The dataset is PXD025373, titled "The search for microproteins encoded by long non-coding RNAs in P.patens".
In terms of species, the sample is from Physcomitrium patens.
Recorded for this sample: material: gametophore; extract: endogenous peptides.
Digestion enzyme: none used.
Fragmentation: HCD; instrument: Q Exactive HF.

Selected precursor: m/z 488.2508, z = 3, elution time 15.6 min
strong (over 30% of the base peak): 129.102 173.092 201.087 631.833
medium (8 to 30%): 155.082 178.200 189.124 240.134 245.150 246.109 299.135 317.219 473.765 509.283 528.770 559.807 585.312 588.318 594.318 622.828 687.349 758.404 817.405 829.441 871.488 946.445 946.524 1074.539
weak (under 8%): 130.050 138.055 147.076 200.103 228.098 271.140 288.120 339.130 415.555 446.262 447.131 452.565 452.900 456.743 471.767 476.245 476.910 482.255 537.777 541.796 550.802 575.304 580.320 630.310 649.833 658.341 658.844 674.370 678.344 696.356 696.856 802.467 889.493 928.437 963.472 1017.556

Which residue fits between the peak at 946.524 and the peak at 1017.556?
Taking the difference yields 71.032, in agreement with alanine (A), residue mass 71.037.

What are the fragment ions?
a2 at 173.092, y13 2+ at 631.833, b2 at 201.087, y10 2+ at 509.283, y12 2+ at 588.318, y13-H2O 2+ at 622.828, y9 2+ at 473.765, y2 at 189.124, y11 2+ at 559.807, y8-H2O at 871.488, y14-H2O 2+ at 687.349, y9 at 946.524, internal-SGT at 246.109, y3 at 317.219, y11-H2O 2+ at 550.802, y5 at 575.304, y10 at 1017.556, y4 at 446.262, y14 2+ isotope at 696.856, y14 2+ at 696.356, y6 at 674.370, internal-SGT-H2O at 228.098, b3 at 288.120, y7 at 802.467, y8 at 889.493

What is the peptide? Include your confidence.
AESGTAGSKVEEKLG
Certainty: 0.99
Also possible: none in contention

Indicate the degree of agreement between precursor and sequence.
The m/z calculates to 488.2510, so the error is -0.4 ppm.